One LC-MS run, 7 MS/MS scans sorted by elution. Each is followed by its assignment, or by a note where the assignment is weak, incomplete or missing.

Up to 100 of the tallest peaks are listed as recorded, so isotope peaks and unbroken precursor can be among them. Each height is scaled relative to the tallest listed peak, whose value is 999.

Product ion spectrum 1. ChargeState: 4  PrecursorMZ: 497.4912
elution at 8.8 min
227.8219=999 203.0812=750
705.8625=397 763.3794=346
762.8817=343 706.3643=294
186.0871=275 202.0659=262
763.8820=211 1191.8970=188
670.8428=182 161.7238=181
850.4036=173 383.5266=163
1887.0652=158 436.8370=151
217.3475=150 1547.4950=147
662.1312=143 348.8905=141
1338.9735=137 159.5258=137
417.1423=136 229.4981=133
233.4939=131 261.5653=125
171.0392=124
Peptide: ANNYNATTREWYKEAR
Confidence: 60%
Other candidates: nothing close
Marked peaks:
705.8625 y11 2+
763.3794 y12 2+ M+1
762.8817 y12 2+
706.3643 y11 2+ M+1
186.0871 b2
763.8820 y12 2+ M+2

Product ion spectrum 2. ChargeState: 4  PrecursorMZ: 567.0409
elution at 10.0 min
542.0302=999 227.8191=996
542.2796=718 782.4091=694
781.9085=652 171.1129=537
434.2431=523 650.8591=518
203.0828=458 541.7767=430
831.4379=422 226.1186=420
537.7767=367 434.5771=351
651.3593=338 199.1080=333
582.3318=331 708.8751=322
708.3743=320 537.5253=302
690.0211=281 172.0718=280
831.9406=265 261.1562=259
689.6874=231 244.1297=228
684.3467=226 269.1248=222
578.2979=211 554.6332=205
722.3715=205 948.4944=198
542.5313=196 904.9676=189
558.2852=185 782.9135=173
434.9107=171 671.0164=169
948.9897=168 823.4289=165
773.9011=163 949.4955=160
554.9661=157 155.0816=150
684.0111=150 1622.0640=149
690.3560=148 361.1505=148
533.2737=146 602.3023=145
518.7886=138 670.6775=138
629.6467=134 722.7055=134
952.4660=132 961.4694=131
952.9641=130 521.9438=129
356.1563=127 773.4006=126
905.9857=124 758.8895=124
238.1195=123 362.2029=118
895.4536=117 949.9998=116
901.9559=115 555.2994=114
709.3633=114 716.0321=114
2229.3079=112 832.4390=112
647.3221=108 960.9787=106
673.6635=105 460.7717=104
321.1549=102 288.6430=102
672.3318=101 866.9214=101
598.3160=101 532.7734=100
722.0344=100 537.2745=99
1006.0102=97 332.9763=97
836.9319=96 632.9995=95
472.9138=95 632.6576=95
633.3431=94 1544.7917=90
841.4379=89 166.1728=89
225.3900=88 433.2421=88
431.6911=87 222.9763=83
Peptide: TPGNTFVFDHKDRVFAATNK
Confidence: 85%
Other candidates: nothing close
Error: +0.3 ppm
Marked peaks:
542.0302 y19 4+ M+1
542.2796 y19 4+ M+2
171.1129 a2
541.7767 y19 4+
199.1080 b2
690.0211 y18 3+ M+1
261.1562 y2
689.6874 y18 3+
244.1297 y2-NH3
722.3715 y19 3+ M+1
948.4944 y16 2+
542.5313 y19 4+ M+3
671.0164 y17 3+ M+1
948.9897 y16 2+ M+1
949.4955 y16 2+ M+2
690.3560 y18 3+ M+2
670.6775 y17 3+
722.7055 y19 3+ M+2
952.4660 b17 2+
952.9641 b17 2+ M+1
238.1195 b3-H2O
362.2029 y3
949.9998 y16 2+ M+3
722.0344 y19 3+
632.6576 y16 3+
633.3431 y6-H2O
433.2421 y4

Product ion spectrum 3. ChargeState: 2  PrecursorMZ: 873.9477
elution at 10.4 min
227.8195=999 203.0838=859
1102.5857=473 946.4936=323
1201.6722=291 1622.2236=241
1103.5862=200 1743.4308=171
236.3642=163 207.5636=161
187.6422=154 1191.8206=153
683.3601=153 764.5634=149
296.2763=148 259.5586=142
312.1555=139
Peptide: ESVETVGVVESGNLTAR
Confidence: 60%
Other candidates: nothing close
Marked peaks:
1102.5857 y11
946.4936 y9
1201.6722 y12
1103.5862 y11 M+1

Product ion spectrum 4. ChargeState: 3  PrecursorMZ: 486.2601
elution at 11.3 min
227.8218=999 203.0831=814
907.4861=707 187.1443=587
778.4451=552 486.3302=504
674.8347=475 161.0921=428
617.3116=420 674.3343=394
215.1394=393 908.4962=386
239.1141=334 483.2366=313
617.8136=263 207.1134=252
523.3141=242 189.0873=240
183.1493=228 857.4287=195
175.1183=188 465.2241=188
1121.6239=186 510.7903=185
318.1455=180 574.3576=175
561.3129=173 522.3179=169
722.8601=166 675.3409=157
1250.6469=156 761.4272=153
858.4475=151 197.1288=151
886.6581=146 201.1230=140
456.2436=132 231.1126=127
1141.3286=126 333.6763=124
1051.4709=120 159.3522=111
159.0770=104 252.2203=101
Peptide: TSFTLEGFKLGEK
Confidence: 95%
Other candidates: nothing close
Error: -1.7 ppm; Protein's organism: Campylobacter jejuni
Marked peaks:
907.4861 y8
778.4451 y7
161.0921 a2
908.4962 y8 M+1
189.0873 b2
1121.6239 y10
510.7903 y9 2+
318.1455 b3-H2O
574.3576 y5
561.3129 y10 2+
761.4272 y7-NH3

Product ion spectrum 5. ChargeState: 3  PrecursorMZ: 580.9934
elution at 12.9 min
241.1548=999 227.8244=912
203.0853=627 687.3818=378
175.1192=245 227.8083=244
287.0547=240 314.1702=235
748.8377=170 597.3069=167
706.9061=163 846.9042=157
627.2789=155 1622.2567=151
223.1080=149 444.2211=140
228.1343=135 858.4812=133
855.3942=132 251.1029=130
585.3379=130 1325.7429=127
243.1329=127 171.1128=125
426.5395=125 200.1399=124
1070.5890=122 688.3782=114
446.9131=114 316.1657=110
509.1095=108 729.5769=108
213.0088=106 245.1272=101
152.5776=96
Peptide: no reliable match

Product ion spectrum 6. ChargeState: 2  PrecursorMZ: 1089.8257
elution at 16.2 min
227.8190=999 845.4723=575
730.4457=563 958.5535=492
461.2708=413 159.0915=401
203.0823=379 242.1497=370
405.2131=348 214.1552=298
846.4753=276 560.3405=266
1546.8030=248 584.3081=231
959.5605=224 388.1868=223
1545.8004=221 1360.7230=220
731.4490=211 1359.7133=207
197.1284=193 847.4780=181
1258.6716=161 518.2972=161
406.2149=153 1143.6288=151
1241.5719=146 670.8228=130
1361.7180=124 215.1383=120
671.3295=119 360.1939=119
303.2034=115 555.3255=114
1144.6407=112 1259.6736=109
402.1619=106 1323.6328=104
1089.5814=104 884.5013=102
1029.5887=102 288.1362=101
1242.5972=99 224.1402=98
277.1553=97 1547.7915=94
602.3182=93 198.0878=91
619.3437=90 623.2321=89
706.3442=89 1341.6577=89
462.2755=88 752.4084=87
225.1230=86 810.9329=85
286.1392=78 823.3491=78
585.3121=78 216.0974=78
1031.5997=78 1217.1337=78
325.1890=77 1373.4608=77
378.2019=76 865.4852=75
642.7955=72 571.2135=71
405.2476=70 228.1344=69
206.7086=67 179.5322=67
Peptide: unknown

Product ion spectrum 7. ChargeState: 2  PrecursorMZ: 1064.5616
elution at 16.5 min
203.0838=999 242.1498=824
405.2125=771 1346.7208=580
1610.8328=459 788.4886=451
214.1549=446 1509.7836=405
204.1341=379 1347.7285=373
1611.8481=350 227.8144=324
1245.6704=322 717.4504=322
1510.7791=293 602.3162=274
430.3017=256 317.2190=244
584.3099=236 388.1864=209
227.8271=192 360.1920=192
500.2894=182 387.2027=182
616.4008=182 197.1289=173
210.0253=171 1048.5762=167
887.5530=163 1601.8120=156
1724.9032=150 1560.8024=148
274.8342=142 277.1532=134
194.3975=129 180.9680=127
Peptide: QLYLTYTDENVATSVILGK
Confidence: 45%
Other candidates: QLYLTYTNEDVATSVILGK, probability 45%
Marked peaks (top candidate):
242.1498 b2
405.2125 b3
1346.7208 y13
1610.8328 y15
788.4886 y8
214.1549 a2
1509.7836 y14
204.1341 y2
1347.7285 y13 M+1
1611.8481 y15 M+1
1245.6704 y12
717.4504 y7
1510.7791 y14 M+1
602.3162 b5-NH3
430.3017 y4
317.2190 y3
388.1864 b3-NH3
500.2894 b4-H2O
387.2027 b3-H2O
616.4008 y6
887.5530 y9
277.1532 internal LY

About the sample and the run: The material is from Campylobacter jejuni. Experimental condition: material: bacterial colonies isolated from retail chicken meat; medium: selective agar, microaerobic, 37 °C; extract: whole-cell lysate, in-gel trypsin digest. Proteolysis was carried out with trypsin. What were the spectra measured on? Orbitrap Exploris 240.